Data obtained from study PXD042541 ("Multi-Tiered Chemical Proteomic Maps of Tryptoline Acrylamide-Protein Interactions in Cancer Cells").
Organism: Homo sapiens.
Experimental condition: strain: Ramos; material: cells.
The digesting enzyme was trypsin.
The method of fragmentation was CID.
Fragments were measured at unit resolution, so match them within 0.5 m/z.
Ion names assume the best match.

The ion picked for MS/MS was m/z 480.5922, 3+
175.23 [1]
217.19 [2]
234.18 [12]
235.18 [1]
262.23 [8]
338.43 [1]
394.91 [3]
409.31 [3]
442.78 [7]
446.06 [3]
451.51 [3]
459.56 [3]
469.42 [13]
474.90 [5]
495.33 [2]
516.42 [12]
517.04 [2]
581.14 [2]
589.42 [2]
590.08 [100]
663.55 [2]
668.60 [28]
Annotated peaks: {"y1+": 451.51, "y4++": 394.91, "y5++": 459.56, "y6++": 516.42, "y7++": 590.08, "y8+++": 442.78, "b3+": 409.31, "a2+": 234.18, "parent-H2O+++": 474.90}
Match: NFFNELSHK[TMTpro]
Confidence: 99%
Mods: a TMTpro tag on K9
Theoretical neutral mass: 1438.7530 Da
Precursor error: +1.3 ppm
Matched intensity: 68%
Order not fixed by the main ion series: L6-H8